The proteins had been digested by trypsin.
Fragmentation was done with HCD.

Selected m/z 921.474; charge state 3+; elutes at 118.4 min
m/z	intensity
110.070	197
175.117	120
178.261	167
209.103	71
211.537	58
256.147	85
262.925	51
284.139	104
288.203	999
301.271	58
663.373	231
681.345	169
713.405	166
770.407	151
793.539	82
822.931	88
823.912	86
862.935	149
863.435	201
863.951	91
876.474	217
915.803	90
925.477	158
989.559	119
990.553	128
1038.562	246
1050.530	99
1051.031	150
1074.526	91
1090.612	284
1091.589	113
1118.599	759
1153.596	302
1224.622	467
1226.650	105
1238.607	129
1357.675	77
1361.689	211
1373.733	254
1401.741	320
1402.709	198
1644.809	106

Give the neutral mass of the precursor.
Taking the proton mass 1.00728 off the m/z and then multiplying by 3 gives 2761.400 Da.

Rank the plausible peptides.
1. RPGAFALYLEPWHADIFDFIDIR, almost certain

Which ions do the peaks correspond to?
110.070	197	imm(H)
175.117	120	y1
178.261	167	unknown
209.103	71	internal HA
211.537	58	unknown
256.147	85	b5-H2O^2
262.925	51	unknown
284.139	104	internal PW
288.203	999	y2
301.271	58	unknown
663.373	231	y5
681.345	169	y11^2
713.405	166	b7
770.407	151	unknown
793.539	82	unknown
822.931	88	unknown
823.912	86	unknown
862.935	149	b15^2
863.435	201	b15^2 iso1
863.951	91	unknown
876.474	217	b8
915.803	90	p-NH3^3
925.477	158	y7
989.559	119	b9
990.553	128	unknown
1038.562	246	y8
1050.530	99	b18^2
1051.031	150	b18^2 iso1
1074.526	91	unknown
1090.612	284	unknown
1091.589	113	unknown
1118.599	759	b10
1153.596	302	y9
1224.622	467	y10
1226.650	105	unknown
1238.607	129	unknown
1357.675	77	unknown
1361.689	211	y11
1373.733	254	a12
1401.741	320	b12
1402.709	198	unknown
1644.809	106	y13